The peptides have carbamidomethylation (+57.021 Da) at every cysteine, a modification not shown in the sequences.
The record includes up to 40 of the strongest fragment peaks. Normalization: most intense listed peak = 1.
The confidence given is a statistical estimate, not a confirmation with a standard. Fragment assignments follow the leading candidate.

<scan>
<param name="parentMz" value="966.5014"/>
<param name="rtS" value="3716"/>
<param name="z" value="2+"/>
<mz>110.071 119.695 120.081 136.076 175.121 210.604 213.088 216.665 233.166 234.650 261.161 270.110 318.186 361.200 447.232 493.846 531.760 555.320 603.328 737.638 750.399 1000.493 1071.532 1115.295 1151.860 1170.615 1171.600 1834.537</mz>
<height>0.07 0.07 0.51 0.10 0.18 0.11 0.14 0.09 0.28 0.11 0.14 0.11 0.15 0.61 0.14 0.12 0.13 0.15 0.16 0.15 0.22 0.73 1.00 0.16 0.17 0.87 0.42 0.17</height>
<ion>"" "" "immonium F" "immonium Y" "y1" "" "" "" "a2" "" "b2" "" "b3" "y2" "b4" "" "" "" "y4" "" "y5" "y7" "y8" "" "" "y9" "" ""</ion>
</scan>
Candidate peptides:
* IFGETTLVASYFLEWR [99%]
Monoisotopic mass: 1930.9829 Da; Bond coverage: 10 of 15; Protein match: Centrosomal protein of 76 kDa (CEP76, Q8TAP6); Protein's organism: Homo sapiens

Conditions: The sample was taken from Homo sapiens. Dissociation method: HCD.